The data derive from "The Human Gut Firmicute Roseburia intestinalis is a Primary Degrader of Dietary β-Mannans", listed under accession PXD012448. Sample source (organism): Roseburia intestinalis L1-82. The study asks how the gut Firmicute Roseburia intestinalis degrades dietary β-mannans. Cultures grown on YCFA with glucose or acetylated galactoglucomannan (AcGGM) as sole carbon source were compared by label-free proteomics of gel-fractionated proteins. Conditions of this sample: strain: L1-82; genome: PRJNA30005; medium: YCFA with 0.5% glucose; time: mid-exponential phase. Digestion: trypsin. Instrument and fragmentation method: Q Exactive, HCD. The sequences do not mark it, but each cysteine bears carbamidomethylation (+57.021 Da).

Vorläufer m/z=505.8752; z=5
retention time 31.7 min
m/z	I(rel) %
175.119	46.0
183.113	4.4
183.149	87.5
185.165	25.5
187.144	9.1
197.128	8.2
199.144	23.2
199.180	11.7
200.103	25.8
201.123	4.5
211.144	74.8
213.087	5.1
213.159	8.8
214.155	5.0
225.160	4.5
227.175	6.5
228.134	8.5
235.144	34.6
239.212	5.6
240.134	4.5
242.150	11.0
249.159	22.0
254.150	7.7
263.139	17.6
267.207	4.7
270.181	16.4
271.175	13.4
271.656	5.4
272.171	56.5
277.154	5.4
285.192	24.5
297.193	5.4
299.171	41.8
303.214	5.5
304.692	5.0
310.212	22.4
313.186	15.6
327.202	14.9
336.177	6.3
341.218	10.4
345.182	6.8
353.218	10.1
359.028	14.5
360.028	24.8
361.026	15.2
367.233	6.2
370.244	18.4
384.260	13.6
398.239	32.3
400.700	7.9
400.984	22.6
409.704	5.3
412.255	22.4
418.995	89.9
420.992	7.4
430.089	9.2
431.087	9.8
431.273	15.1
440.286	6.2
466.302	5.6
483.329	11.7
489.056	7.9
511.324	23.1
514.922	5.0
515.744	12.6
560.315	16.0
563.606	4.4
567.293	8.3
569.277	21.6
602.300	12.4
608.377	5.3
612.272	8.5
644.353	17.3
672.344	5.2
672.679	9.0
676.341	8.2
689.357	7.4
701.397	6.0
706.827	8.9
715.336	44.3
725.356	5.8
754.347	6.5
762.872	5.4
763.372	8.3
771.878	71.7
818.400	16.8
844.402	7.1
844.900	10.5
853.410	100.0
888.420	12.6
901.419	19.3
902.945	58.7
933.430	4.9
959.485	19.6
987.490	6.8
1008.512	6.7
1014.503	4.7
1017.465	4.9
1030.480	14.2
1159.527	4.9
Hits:
1. VVAAGIPLVYINREPDEEEQKR 99%
PTMs: none | Molecular formula: C111H181N31O36 | Error: +4.4 ppm | Explained intensity: 48% | Taxon: Roseburia intestinalis | Order not fixed by the main ion series: N12-R13
Assigned peaks:
  853.410 y13^2
  771.878 y12^2
  902.945 y14^2
  175.119 y1
  715.336 y11^2
  299.171 internal VAAG
  398.239 b5
  200.103 internal AAG
  199.144 b2
  511.324 b6
  310.212 internal PLV
  569.277 y13^3
  959.485 y15^2
  370.244 a5
  818.400 y6
  270.181 b3
  560.315 y4
  313.186 internal AAGI
  431.273 y3
  1030.480 y8
  515.744 y8^2
  602.300 y14^3
  483.329 a6
  242.150 internal VAA
  844.900 y13-NH3^2
  341.218 b4
  672.679 y16^3 isotope
  706.827 y11-NH3^2
  763.372 y12-NH3^2
  400.700 y6-H2O^2
  689.357 y5
  844.402 y13-H2O^2
  345.182 y5^2
  336.177 y5-H2O^2
  303.214 y2
  762.872 y12-H2O^2
  271.656 y4-H2O^2
  409.704 y6^2
  608.377 b7
  672.344 y16^3
  514.922 y12^3
  933.430 y7
  1159.527 y9